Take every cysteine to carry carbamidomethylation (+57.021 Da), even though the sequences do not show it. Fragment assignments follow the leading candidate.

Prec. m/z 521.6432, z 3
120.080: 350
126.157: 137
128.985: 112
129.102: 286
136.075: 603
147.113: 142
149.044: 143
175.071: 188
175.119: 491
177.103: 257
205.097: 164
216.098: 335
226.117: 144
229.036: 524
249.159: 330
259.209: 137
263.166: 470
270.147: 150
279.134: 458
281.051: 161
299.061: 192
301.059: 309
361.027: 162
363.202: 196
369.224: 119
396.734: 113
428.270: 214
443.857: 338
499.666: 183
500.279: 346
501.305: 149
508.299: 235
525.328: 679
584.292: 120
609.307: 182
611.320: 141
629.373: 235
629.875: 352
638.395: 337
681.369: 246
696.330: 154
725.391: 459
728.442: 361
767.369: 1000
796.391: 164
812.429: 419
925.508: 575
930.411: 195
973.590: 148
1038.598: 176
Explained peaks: [(175.12, "y(1) +R"), (428.27, "y(3) +PR"), (525.33, "y(4) +P"), (263.17, "y(4)²⁺"), (638.40, "y(11)²⁺"), (175.07, "b(2) +SS"), (725.39, "b(7)"), (363.20, "b(7)²⁺"), (812.43, "b(8) +S"), (925.51, "b(9) +I"), (1038.60, "b(10) +L"), (508.30, "y(4)-NH3"), (629.37, "y(11)-H2O²⁺"), (629.88, "y(11)-NH3²⁺"), (270.15, "b(3)-H2O")]
Sequences that fit:
#1 SSLPRPSSILPPRR (prob. 0.99)
Modified residues: none | Error: +1.6 ppm | Matched intensity: 37% | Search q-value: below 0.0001 | Order not fixed by the main ion series: P4-S7, P12-R13

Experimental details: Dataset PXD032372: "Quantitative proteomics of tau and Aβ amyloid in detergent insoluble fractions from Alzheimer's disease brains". The specimen is from Homo sapiens. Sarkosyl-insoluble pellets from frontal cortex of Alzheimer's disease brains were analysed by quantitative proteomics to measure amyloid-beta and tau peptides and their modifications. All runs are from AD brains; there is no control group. Sample details: material: frontal cortex; clinical group: Alzheimer's disease. Protein digestion was performed with trypsin. Peptides were fragmented with HCD and the spectra were recorded on Orbitrap Eclipse.